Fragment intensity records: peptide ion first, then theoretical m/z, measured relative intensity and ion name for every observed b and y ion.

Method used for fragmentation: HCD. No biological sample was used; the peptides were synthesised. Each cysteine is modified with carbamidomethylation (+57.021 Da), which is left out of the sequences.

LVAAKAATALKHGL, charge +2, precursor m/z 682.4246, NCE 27
213.160 | 390 (b2)
284.197 | 456 (b3)
326.182 | 999 (y3)
355.234 | 280 (b4)
454.277 | 181 (y4)
483.329 | 116 (b5)
554.366 | 187 (b6)
576.348 | 226 (y12^2)
588.367 | 90 (b12^2)
625.403 | 134 (b7)
739.446 | 125 (y7)
810.483 | 270 (y8)
881.520 | 334 (y9)
910.572 | 89 (b10)
1009.615 | 101 (y10)
1038.667 | 115 (b11)

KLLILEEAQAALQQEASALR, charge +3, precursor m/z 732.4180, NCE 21
175.119 | 374 (y1)
288.203 | 194 (y2)
359.240 | 233 (y3)
387.709 | 165 (y7^2)
446.272 | 390 (y4)
451.738 | 344 (y8^2)
468.354 | 224 (b4)
508.280 | 295 (y9^2)
517.309 | 678 (y5)
519.813 | 235 (b9^2)
543.799 | 153 (y10^2)
555.332 | 539 (b10^2)
581.438 | 137 (b5)
590.850 | 999 (b11^2)
643.347 | 173 (y12^2)
646.352 | 873 (y6)
647.392 | 465 (b12^2)
711.422 | 343 (b13^2)
774.410 | 828 (y7)
839.524 | 116 (b7)
839.972 | 495 (b15^2)
875.491 | 229 (b16^2)
902.469 | 936 (y8)
954.525 | 115 (b18^2)
1011.068 | 171 (b19^2)
1015.553 | 310 (y9)
1109.656 | 179 (b10)
1157.627 | 104 (y11)
1180.694 | 476 (b11)
1293.778 | 181 (b12)

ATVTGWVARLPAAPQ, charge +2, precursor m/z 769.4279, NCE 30
147.076 | 90 (y1)
173.092 | 27 (b2)
244.129 | 999 (y2)
272.160 | 9 (b3)
315.166 | 85 (y3)
373.208 | 35 (b4)
386.203 | 4 (y4)
430.230 | 11 (b5)
471.761 | 12 (b9^2)
483.256 | 90 (y5)
528.303 | 5 (b10^2)
554.817 | 1 (y10^2)
576.830 | 5 (b11^2)
596.340 | 27 (y6)
612.348 | 8 (b12^2)
616.309 | 14 (b6)
647.867 | 7 (b13^2)
683.385 | 3 (y13^2)
696.393 | 3 (b14^2)
715.377 | 8 (b7)
752.441 | 43 (y7)
786.414 | 2 (b8)
823.478 | 130 (y8)
922.547 | 129 (y9)
942.516 | 60 (b9)
1055.600 | 82 (b10)
1108.626 | 63 (y10)
1152.652 | 3 (b11)
1165.648 | 97 (y11)
1223.690 | 49 (b12)
1266.695 | 153 (y12)
1294.727 | 316 (b13)
1365.764 | 6 (y13)